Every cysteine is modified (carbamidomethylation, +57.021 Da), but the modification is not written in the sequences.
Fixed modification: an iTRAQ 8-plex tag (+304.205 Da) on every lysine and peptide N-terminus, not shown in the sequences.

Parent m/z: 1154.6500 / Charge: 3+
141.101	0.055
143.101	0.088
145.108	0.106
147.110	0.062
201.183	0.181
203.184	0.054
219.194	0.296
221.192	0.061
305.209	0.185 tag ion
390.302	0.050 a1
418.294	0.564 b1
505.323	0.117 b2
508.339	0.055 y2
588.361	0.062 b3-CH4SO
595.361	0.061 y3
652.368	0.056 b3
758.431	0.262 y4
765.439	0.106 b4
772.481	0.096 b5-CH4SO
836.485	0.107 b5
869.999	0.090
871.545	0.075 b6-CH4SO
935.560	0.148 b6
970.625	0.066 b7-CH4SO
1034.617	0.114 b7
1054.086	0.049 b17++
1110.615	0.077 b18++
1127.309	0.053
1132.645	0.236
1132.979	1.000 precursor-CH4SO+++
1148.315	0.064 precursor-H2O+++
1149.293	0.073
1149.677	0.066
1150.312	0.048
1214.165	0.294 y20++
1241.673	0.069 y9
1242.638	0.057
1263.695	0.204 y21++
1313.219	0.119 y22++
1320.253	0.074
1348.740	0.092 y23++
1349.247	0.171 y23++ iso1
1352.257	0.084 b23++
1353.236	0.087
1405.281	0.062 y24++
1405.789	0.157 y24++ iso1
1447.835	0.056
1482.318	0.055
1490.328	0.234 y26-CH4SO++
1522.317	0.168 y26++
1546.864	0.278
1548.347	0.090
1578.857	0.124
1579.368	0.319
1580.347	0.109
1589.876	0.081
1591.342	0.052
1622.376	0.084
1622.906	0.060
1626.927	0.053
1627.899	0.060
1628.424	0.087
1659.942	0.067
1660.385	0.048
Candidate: ISM(ox)LAVVGYLVQEAGVRLPGTIDYSGK isolated at M+1, probable
PTMs: oxidation on M3
Elemental formula: C142[13C]14H258N38[15N]2O45S
Monoisotopic mass: 3459.9261 Da
Order taken from the database: G8-R17, P19-D23, G26-K27

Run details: Taxon: Phaeodactylum tricornutum. Sample conditions: material: cells. Digestion protease: trypsin. Measurements were performed with LTQ Orbitrap Velos as the instrument.